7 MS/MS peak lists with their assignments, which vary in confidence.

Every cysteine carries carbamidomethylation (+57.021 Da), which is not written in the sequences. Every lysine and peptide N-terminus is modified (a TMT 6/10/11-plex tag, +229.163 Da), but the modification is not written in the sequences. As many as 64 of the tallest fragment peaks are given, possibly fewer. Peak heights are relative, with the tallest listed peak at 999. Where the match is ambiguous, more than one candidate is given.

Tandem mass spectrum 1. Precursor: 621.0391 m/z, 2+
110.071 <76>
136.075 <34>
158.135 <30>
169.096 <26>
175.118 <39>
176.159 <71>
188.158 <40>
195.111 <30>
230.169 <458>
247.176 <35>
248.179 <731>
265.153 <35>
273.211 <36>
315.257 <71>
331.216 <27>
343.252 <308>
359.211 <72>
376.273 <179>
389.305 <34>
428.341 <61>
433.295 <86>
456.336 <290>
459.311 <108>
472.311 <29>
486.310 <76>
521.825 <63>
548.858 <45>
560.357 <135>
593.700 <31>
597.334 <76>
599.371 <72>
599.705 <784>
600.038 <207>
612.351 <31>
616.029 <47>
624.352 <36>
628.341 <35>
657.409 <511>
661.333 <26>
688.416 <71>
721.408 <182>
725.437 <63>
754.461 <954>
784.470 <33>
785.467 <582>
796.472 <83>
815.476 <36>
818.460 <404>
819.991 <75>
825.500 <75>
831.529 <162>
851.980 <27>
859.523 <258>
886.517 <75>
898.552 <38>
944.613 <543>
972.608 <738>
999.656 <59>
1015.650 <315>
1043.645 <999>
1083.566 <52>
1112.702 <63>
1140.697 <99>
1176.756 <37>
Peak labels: none
Rank 1: no reliable match
Observed mass: 1240.064 Da

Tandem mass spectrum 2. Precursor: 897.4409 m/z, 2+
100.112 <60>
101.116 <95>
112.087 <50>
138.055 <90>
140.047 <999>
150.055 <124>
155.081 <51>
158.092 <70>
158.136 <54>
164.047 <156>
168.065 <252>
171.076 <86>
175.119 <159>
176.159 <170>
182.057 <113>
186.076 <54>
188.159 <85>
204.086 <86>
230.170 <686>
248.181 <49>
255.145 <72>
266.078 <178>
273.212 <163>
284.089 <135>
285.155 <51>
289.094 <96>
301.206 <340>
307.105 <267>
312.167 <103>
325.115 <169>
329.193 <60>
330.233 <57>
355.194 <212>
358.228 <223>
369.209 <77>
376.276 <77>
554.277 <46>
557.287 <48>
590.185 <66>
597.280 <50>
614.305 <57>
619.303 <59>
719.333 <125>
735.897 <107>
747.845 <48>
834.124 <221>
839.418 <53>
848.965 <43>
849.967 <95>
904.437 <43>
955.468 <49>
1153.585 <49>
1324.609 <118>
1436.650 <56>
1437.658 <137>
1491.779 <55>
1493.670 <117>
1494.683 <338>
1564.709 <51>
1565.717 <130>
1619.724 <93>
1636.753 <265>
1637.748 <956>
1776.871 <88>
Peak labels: none
Rank 1: no peptide assigned
Observed mass: 1792.867 Da

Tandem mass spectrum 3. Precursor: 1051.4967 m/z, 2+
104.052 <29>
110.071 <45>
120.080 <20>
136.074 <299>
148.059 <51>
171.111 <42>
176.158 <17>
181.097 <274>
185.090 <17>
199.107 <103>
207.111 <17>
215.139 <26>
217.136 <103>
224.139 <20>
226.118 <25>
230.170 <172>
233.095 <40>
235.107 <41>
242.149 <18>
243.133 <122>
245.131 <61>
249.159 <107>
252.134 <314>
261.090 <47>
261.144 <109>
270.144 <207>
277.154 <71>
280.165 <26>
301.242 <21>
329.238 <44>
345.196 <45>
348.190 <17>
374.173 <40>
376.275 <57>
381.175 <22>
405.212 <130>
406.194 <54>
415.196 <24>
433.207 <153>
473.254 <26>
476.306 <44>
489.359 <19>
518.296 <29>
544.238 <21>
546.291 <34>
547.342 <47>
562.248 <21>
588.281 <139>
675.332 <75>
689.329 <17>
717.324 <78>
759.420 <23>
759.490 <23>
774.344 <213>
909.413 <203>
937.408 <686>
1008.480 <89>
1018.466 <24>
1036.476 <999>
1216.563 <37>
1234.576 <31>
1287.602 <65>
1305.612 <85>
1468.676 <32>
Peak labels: 1036.48 -> b7, 937.41 -> b6, 252.13 -> int PTA-H2O, 136.07 -> Imm-Y, 181.10 -> int PT-H2O, 774.34 -> b5, 270.14 -> int PTA, 909.41 -> a6, 230.17 -> tag ion, 433.21 -> int PTAY, 588.28 -> b3, 243.13 -> y2-H2O, 261.14 -> y2, 249.16 -> int YI-CO, 199.11 -> int PT, 217.14 -> int ML-CO, 1008.48 -> a7, 1305.61 -> b10, 717.32 -> b4, 675.33 -> int PTAYIE, 277.15 -> int YI, 1287.60 -> b10-H2O, 245.13 -> int ML, 406.19 -> int YIE, 148.06 -> y1, 261.09 -> int EM, 345.20 -> b1, 171.11 -> int PT-CO, 235.11 -> int AY, 233.10 -> int EM-CO, 374.17 -> y3-H2O, 1216.56 -> b9-H2O, 546.29 -> int PTAYI, 1468.68 -> b11, 1234.58 -> b9, 104.05 -> Imm-M, 473.25 -> b2, 1018.47 -> b7-H2O, 207.11 -> int AY-CO, 689.33 -> a4, 348.19 -> int AYI
Rank 1: DQDEGYVPTAYIEMLE
Conf.: almost certain, 99%
Not ruled out: none found
Cleavages seen: 12 of 15; Observed mass: 2100.979 Da; Residues the ladder does not order: P8-T9, I12-M14

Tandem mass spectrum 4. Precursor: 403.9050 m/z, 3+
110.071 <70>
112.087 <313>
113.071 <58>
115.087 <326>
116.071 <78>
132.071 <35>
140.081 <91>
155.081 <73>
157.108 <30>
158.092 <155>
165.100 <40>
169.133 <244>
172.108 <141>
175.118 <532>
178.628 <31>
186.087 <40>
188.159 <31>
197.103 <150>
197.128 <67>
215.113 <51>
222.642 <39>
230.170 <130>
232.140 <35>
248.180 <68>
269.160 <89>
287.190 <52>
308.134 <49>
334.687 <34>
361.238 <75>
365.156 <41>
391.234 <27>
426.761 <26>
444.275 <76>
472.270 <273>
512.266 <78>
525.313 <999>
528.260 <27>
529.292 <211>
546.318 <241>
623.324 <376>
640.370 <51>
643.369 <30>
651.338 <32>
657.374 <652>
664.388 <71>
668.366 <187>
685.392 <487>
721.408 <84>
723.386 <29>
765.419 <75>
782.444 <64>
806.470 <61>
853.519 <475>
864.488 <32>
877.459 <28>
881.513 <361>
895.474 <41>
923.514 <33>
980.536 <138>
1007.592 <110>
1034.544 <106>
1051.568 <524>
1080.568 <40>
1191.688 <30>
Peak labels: none
Rank 1: unassigned
Observed mass: 1208.693 Da

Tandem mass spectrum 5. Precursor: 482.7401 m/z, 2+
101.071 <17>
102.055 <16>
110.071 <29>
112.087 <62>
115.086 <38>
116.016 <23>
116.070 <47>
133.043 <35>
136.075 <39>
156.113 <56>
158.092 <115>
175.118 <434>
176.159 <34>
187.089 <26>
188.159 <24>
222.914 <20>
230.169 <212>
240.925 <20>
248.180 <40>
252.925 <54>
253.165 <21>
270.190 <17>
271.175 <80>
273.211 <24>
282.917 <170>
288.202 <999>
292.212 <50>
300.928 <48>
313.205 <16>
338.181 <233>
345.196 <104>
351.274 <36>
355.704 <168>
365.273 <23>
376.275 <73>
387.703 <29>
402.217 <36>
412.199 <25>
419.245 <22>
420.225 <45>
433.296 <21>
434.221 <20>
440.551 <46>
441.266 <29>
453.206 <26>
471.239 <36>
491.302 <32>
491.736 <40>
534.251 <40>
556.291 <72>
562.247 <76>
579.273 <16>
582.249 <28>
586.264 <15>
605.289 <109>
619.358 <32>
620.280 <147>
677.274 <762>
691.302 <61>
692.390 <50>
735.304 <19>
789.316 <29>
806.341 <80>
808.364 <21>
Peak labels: none
Rank 1: no confident match
Observed mass: 963.466 Da

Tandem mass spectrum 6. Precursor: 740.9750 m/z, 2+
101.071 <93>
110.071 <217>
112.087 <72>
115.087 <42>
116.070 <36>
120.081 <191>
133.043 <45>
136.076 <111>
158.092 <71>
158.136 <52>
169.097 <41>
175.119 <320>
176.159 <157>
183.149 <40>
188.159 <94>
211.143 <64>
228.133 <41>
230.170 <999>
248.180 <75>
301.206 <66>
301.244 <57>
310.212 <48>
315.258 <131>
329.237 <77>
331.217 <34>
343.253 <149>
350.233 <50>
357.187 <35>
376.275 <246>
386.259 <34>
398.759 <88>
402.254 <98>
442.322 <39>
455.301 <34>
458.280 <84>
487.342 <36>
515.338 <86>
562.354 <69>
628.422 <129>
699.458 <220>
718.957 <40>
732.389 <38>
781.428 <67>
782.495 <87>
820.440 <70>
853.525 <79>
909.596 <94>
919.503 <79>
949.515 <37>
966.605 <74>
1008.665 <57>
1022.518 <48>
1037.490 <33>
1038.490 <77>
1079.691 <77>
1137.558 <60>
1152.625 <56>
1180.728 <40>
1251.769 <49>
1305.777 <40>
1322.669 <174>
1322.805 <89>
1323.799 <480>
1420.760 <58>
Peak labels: none
Rank 1: none found
Observed mass: 1479.935 Da

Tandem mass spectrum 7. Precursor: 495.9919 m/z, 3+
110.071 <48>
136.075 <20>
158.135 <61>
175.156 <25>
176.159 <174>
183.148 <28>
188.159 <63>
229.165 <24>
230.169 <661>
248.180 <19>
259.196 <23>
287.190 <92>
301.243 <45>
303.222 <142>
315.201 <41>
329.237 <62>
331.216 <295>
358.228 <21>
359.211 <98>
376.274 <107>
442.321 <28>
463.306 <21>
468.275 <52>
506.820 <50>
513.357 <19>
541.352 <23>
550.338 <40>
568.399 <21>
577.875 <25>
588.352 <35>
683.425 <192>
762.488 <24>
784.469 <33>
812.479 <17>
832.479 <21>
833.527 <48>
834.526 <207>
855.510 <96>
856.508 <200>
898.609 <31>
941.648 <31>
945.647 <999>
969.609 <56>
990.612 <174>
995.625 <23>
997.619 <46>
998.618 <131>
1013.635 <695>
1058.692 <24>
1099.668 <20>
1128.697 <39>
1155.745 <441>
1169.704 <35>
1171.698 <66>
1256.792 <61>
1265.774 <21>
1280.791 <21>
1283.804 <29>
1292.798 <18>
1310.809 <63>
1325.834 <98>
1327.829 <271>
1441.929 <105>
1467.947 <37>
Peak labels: 1013.64 -> b5, 230.17 -> tag ion, 1155.75 -> y6, 331.22 -> b1, 683.43 -> int PIKD, 303.22 -> a1, 376.27 -> y1, 588.35 -> y3, 898.61 -> b4, 1058.69 -> y5, 541.35 -> b3, 995.63 -> b5-H2O, 568.40 -> int PIK, 513.36 -> a3
Rank 1: TPIKDPK
Conf.: highly likely, 90%
Not ruled out: none found
Cleavages seen: 6 of 6; Observed mass: 1484.954 Da; Residues the ladder does not order: none

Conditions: The origin of the sample is Nematostella vectensis. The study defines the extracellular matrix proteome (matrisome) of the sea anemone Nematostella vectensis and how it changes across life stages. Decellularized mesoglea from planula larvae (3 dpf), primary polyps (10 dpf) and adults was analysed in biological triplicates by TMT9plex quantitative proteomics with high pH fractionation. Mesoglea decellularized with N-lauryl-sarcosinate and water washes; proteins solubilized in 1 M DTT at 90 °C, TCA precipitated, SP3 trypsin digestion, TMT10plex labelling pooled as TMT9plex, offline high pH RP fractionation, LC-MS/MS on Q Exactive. Digestion of the proteins employed trypsin. Acquisition instrument: Q Exactive.